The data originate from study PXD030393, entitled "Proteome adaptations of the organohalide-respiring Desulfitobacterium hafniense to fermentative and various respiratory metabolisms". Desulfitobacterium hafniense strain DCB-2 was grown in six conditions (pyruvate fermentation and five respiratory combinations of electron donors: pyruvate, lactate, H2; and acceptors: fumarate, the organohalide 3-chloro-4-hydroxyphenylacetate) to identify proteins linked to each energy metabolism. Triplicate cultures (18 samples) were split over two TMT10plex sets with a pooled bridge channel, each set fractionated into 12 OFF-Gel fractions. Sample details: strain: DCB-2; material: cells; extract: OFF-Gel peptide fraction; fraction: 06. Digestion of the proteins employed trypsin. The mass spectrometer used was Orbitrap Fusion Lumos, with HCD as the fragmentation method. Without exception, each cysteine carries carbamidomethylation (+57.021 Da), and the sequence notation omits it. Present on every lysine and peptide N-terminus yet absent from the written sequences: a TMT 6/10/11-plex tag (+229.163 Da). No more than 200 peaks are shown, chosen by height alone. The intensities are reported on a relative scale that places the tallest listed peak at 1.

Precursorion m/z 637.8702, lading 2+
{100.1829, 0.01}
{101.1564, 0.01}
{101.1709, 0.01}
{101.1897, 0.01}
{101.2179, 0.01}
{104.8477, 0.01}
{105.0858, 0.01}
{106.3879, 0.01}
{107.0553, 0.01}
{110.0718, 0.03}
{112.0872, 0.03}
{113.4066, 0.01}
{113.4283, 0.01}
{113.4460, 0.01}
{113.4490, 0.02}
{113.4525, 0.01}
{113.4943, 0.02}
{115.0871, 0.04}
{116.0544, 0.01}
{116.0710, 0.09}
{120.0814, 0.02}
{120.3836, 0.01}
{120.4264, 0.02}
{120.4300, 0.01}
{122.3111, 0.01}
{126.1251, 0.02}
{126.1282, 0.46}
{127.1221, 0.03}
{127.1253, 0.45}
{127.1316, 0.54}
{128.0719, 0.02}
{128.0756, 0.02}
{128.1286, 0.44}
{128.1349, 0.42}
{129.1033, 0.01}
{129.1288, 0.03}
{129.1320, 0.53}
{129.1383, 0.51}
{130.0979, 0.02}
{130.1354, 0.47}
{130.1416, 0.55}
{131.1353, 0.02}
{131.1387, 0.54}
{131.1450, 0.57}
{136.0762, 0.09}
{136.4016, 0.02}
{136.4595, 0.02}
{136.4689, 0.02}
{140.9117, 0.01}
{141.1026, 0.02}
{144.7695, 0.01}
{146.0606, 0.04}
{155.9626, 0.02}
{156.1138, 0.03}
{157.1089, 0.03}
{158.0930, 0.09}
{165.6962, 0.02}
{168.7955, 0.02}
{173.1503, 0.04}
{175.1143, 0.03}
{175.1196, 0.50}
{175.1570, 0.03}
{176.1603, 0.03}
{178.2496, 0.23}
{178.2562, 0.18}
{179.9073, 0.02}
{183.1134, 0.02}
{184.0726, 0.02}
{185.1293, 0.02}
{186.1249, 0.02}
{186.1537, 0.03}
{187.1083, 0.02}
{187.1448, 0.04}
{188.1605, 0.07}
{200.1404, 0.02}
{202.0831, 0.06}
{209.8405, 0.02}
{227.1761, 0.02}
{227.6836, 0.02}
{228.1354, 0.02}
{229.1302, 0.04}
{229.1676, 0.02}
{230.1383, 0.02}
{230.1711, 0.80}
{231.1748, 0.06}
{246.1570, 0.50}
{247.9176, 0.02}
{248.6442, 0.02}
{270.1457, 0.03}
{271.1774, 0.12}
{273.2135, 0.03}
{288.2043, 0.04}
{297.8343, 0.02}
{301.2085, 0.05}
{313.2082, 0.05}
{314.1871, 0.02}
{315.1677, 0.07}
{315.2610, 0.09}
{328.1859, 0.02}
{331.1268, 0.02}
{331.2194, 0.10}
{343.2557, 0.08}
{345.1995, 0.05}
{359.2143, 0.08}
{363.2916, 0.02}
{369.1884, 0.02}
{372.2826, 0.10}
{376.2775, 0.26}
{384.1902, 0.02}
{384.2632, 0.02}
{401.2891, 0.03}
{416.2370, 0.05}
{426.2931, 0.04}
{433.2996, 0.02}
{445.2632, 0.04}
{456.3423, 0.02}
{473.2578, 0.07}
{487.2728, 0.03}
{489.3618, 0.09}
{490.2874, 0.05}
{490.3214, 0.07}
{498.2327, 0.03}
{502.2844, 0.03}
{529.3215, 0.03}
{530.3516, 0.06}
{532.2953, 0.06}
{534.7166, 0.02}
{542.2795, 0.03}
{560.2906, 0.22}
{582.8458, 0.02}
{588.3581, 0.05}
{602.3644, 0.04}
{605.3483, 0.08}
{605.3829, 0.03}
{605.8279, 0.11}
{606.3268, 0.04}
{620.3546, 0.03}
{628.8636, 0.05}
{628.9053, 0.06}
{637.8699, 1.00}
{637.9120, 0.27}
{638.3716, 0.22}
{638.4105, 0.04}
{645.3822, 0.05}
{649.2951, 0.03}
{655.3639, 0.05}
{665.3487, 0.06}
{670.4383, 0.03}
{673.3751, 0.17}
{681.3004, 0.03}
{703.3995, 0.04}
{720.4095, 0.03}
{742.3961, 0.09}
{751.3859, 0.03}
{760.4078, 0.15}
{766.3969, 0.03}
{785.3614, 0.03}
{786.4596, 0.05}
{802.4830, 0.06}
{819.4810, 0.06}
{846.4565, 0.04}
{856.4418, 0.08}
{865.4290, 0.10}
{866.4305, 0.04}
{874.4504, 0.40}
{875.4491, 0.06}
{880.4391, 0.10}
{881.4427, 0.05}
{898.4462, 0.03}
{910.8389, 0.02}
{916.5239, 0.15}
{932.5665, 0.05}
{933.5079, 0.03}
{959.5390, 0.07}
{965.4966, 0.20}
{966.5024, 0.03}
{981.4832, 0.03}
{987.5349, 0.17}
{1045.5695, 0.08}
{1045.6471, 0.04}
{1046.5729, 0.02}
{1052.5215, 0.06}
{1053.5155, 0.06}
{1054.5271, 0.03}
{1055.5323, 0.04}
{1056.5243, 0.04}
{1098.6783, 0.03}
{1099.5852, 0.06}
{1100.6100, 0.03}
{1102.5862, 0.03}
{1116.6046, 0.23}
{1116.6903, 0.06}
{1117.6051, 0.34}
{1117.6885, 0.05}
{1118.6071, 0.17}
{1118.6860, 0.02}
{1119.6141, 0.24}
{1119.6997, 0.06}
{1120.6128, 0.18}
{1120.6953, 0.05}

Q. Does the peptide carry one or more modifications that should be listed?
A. No, none to report.

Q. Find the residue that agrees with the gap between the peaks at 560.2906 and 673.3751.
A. The separation is 113.0845, consistent with leucine or isoleucine (L/I) at residue mass 113.0841.

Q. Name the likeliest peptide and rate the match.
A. ENSLSNLLR, 0.99

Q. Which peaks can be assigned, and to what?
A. 112.0872 R-NH3 immonium, 126.1251 tag reporter, 126.1282 tag reporter, 127.1221 tag reporter, 127.1253 tag reporter, 127.1316 tag reporter, 128.1286 tag reporter, 128.1349 tag reporter, 129.1288 tag reporter, 129.1320 tag reporter, 129.1383 tag reporter, 130.1354 tag reporter, 130.1416 tag reporter, 131.1353 tag reporter, 131.1387 tag reporter, 131.1450 tag reporter, 157.1089 y1-H2O, 158.0930 y1-NH3, 175.1196 y1, 230.1711 intact tag, 231.1748 intact tag isotope, 271.1774 y2-NH3, 288.2043 y2, 315.1677 internal-NSL, 331.2194 a1, 359.2143 b1, 384.2632 y3-NH3, 401.2891 y3, 445.2632 a2, 473.2578 b2, 532.2953 a3, 542.2795 b3-H2O, 560.2906 b3, 602.3644 y5, 628.8636 prec-H2O++, 637.8699 prec++, 638.3716 prec++ isotope, 645.3822 a4, 655.3639 b4-H2O, 673.3751 b4, 742.3961 b5-H2O, 760.4078 b5, 802.4830 y7, 846.4565 a6, 856.4418 b6-H2O, 874.4504 b6, 875.4491 b6 isotope, 916.5239 y8, 959.5390 a7, 987.5349 b7, 1100.6100 b8

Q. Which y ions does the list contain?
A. y1, y2, y3, y5, y7 and y8.

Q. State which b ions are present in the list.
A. b1, b2, b3, b4, b5, b6, b7 and b8.

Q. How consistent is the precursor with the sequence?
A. The expected m/z is 637.8669, making the error +5.1 ppm.